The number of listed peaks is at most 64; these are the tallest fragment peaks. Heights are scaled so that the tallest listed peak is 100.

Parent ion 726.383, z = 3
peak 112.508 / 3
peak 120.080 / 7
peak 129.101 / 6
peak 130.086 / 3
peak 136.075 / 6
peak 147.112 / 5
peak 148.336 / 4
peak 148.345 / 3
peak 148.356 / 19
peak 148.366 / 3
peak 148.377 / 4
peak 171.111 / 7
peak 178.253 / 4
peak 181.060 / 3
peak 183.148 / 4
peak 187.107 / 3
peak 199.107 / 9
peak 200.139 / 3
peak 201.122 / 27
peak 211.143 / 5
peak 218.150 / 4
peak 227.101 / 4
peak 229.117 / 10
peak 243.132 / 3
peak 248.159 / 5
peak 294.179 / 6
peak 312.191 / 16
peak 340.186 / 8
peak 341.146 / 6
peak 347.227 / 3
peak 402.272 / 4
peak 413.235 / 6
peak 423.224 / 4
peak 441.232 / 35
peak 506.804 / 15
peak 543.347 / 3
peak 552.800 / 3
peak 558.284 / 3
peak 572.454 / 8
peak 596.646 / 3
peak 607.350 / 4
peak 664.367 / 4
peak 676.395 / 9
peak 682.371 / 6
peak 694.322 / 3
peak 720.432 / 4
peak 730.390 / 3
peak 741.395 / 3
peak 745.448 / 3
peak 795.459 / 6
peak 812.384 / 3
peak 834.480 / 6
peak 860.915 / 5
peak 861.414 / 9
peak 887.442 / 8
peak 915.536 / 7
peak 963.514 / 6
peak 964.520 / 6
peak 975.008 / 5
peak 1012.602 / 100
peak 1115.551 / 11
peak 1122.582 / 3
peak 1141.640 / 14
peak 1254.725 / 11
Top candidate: DISNTKVELDVENLM(ox)IVTK (99%)
Mods: oxidation on M15; Explained intensity: 23%; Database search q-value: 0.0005; Observed mass: 2176.127 Da; Stretches of unproven order: D1-I2, S3-E8, L9-D10, M15-I16
Fragment annotation:
ion	m/z
y1-H2O	129.10
y1-NH3	130.09
y1	147.11
a2	201.12
b2	229.12
y2	248.16
y3	347.23
y5-CH4SO	543.35
b10^2+	558.28
y5	607.35
y6	720.43
y7	834.48
b8	887.44
y8	963.51
y8 iso1	964.52
y17^2+	975.01
b10	1115.55

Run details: Sample conditions: organism: Saccharomyces cerevisiae. For digestion, trypsin was used. MS/MS fragmentation: HCD.